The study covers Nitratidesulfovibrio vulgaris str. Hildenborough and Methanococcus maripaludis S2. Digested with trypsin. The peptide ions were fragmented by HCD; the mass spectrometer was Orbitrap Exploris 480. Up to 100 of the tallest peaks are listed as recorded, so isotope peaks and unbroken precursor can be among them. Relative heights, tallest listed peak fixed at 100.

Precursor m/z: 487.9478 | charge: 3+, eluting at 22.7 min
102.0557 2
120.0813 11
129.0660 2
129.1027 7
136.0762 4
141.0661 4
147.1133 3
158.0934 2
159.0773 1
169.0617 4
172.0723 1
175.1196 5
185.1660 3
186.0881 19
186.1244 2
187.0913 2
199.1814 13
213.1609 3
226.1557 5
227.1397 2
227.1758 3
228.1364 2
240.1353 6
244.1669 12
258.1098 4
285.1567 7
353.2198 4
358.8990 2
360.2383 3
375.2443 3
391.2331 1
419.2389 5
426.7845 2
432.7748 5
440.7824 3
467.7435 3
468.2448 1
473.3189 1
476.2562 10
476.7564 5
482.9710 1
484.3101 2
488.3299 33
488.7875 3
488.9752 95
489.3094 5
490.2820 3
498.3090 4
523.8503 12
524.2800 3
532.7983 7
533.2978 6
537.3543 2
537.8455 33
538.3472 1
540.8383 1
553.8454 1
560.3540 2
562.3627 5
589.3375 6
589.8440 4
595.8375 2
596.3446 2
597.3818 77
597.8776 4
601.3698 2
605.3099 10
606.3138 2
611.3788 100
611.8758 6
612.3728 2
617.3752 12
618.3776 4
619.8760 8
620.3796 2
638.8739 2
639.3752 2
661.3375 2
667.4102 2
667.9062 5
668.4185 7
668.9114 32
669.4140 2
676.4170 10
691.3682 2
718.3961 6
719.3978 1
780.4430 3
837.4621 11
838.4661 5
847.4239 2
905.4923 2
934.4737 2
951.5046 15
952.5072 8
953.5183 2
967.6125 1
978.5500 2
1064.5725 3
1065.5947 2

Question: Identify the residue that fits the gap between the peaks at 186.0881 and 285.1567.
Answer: The difference is 99.0686, which corresponds to valine (V), residue mass 99.0684.

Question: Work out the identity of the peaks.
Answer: 175.1196 = y1+ | 360.2383 = y3+ | 473.3189 = y4+ | 560.3540 = y5+ | 617.3752 = y6+ | 780.4430 = y7+ | 837.4621 = y8+ | 419.2389 = y8++ | 951.5046 = y9+ | 476.2562 = y9++ | 532.7983 = y10++ | 589.3375 = y11++ | 638.8739 = y12++ | 186.0881 = b2+ | 285.1567 = b3+ | 934.4737 = y9-NH3+ | 467.7435 = y9-NH3++ | 524.2800 = y10-NH3++ | 169.0617 = b2-NH3+ | 158.0934 = a2+ | 136.0762 = imm Y | 187.0913 = b2+ iso1 | 468.2448 = y9-NH3++ iso1 | 476.7564 = y9++ iso1 | 533.2978 = y10++ iso1 | 589.8440 = y11++ iso1 | 618.3776 = y6+ iso1 | 639.3752 = y12++ iso1 | 838.4661 = y8+ iso1 | 952.5072 = y9+ iso1 | 953.5183 = y9+ iso2

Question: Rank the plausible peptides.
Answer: ANVLINGYGSIGKR (very strong, 99%)
Probably co-isolated: AGEIDAMIR/2 at m/z 488.25, with 129.0660 = b2+ | 258.1098 = b3+ | 490.2820 = y4+ | 605.3099 = y5+ | 718.3961 = y6+